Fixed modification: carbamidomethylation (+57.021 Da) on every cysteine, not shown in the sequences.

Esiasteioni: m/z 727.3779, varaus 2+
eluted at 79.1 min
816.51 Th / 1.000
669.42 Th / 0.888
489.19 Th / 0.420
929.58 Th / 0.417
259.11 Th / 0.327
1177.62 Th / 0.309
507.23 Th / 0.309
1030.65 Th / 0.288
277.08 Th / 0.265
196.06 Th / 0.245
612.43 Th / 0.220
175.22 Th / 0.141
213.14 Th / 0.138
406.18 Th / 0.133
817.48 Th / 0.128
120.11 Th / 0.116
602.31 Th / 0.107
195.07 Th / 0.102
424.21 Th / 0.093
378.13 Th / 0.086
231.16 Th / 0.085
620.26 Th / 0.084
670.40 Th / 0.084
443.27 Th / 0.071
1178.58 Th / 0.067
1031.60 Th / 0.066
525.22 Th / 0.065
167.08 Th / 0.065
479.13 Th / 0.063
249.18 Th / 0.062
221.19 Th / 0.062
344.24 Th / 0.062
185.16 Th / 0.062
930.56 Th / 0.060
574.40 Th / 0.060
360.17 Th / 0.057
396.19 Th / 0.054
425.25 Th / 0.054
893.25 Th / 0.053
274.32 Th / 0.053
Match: EM(+15.99)FTLFGPQLVR [90%]; EM(+15.99)FTLFGPQIVR [10%]
These differ only by I and L, which have the same mass.
Molecular formula: C67H104N16O18S; Calculated monoisotopic mass: 1452.7435 Da; Matched intensity: 74%; Bonds covered: 8 of 11; Precursor neutral mass: 1452.741 Da; Residues the ladder does not order: E1-M2, P8-L10
Fragment assignments (first sequence): y7 = 816.51; y6 = 669.42; y8 = 929.58; b2-H2O = 259.11; y10 = 1177.62; b4-H2O = 507.23; y9 = 1030.65; b2 = 277.08; y5 = 612.43; y1 = 175.22; b3-H2O = 406.18; y7 M+1 = 817.48; imm(F) = 120.11; b3 = 424.21; b5-H2O = 620.26; y6 M+1 = 670.40; y10 M+1 = 1178.58; y9 M+1 = 1031.60; b4 = 525.22; a2 = 249.18; y8 M+1 = 930.56; a3 = 396.19; y2 = 274.32

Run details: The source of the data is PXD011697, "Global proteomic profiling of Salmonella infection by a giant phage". The digesting enzyme was trypsin. Run on Orbitrap Fusion Lumos. The fragment scans are low resolution (about ±0.5 m/z).